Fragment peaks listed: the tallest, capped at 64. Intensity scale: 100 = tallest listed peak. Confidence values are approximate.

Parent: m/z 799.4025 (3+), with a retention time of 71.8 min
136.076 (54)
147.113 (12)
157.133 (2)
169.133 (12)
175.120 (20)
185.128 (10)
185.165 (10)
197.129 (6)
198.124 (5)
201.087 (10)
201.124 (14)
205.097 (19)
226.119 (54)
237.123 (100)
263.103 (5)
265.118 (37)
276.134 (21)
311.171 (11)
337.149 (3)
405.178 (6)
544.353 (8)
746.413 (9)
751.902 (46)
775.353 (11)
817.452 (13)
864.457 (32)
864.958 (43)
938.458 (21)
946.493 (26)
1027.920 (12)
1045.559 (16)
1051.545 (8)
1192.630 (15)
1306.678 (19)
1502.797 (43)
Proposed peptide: TYFGAEPQPVNFVEASDQIRK
Assignment confidence: 0.99
Modified residues: none
From protein: Serpin B10 (SERPINB10, P48595)
Location: 132-152
Organism: Homo sapiens
Stretches of unproven order: T1-Y2, F3-E6, P7-Q8, P9-V10, S16-D17, Q18-R20
Fragment annotation: y1 = 147.113; y4 = 544.353; y6 = 746.413; y7 = 817.452; y8 = 946.493; y9 = 1045.559; y10 = 1192.630; y11 = 1306.678; y13 = 1502.797; y13(2+) = 751.902; y15(2+) = 864.457; b2 = 265.118; a2 = 237.123; internal PV-28 = 169.133; internal PV = 197.129; internal PQ-28 = 198.124; internal AE = 201.087; internal FG = 205.097; internal PQ = 226.119; internal FGA = 276.134; internal PVN = 311.171; internal FGAE = 405.178; Imm-Y = 136.076; y15(2+) M+1 = 864.958

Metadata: Species of origin: Homo sapiens. Decalcified dental calculus extracted in an ancient protein clean lab, digested by modified FASP with trypsin; LC-MS/MS on Q Exactive HF coupled to ACQUITY UPLC M-Class. Proteins were digested with trypsin.